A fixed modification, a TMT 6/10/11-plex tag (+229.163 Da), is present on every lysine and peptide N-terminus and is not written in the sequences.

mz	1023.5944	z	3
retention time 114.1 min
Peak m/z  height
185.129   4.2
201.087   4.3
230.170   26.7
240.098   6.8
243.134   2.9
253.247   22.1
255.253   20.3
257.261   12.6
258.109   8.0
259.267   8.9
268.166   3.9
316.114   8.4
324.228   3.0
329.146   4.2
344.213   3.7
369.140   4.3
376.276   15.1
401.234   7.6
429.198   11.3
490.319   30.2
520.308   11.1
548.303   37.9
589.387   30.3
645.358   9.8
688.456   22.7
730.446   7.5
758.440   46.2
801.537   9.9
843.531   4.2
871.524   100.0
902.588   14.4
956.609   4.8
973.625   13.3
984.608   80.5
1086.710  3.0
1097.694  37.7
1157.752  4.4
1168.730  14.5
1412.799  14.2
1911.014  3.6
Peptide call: NGFPILIIAEDIEQEALATLVVNK [0.99]
PTMs: only the fixed ones; Theoretical neutral mass: 3067.7575 Da; Explained intensity: 89%; Cleavages seen: 19 of 23; Precursor neutral mass: 3067.761 Da
Fragment ions: 376.276 [y1], 490.319 [y2], 589.387 [y3], 688.456 [y4], 801.537 [y5], 902.588 [y6], 973.625 [y7], 1086.710 [y8], 1157.752 [y9], 344.213 [b1], 401.234 [b2], 548.303 [b3], 645.358 [b4], 758.440 [b5], 871.524 [b6], 984.608 [b7], 1097.694 [b8], 1168.730 [b9], 1412.799 [b11], 520.308 [a3], 730.446 [a5], 843.531 [a6], 956.609 [a7], 185.129 [int IA], 201.087 [int AE], 240.098 [int EQ-H2O], 243.134 [int IE], 258.109 [int EQ], 316.114 [int AED], 324.228 [int PIL], 329.146 [int QEA], 429.198 [int IAED], 230.170 [whole tag]

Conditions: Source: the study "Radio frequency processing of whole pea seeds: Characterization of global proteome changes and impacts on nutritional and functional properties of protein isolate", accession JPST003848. This sample is of Lathyrus oleraceus subsp. oleraceus origin. Experimental condition: material: seed protein isolate. Enzyme: trypsin. Spectra from Q Exactive.